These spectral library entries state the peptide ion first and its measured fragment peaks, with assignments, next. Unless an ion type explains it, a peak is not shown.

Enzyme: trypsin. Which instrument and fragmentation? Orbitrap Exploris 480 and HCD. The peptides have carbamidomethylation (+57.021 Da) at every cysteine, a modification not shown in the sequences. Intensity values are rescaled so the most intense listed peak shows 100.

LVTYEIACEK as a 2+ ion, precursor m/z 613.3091
129.102	8	y1-H2O
136.076	6	immonium Y
147.113	6	y1
157.134	6	int IA-CO
173.128	4	int VT-CO
185.129	6	int IA
185.165	100	a2
201.123	9	int VT
213.160	43	b2
237.123	28	int TY-CO
265.118	12	int TY
276.155	5	y2
293.113	5	int YE
296.197	5	b3-H2O
314.207	10	b3
394.161	10	int TYE
436.186	21	y3
507.222	29	y4
547.763	4	y9-H2O++
620.307	27	y5
731.338	5	y6-H2O
749.350	39	y6
912.413	31	y7
995.454	5	y8-H2O
1013.461	92	y8
1112.532	9	y9
Est. probability: 0.99

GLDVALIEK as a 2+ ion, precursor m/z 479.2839
102.055	29	immonium E
129.102	10	y1-H2O
143.118	100	a2
147.113	17	y1
171.113	29	b2
276.156	11	y2
286.140	32	b3
389.240	12	y3
399.224	15	int LDVA
502.323	9	y4
573.360	26	y5
672.428	15	y6
787.456	50	y7
Est. probability: 0.99

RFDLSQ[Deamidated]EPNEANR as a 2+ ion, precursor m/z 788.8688
112.087	6	immonium R-NH3
157.108	9	y1-H2O
158.093	5	y1-NH3
175.119	25	y1
272.135	7	y2-NH3
304.177	4	b2
360.199	17	y3
402.176	4	b3-NH3
419.203	38	b3
489.243	4	y4
532.287	4	b4
683.311	4	y6-NH3
700.337	31	y6
748.363	11	b6
779.865	21	p-H2O++
780.358	100	p-NH3++
829.379	11	y7
849.410	6	a7
860.380	4	b7-NH3
877.404	34	b7
1045.455	8	y9
1088.495	5	b9
1158.538	33	y10
1217.541	15	b10
1273.563	4	y11
1288.581	5	b11
1402.625	9	b12
1420.631	11	y12
Est. probability: 0.98